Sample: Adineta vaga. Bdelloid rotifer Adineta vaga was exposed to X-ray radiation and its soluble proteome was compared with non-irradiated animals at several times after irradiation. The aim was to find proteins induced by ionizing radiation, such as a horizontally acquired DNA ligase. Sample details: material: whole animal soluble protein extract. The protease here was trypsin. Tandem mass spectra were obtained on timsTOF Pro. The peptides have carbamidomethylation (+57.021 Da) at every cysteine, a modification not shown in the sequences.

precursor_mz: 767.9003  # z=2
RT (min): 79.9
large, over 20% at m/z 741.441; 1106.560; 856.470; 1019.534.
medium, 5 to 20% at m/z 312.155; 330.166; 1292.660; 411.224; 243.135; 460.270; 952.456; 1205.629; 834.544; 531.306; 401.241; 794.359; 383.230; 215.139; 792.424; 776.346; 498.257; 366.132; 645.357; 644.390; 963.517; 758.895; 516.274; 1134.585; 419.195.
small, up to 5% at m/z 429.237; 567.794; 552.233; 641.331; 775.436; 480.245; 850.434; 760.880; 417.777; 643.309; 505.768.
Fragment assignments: none made
Call: not identified
Neutral mass: 1533.786 Da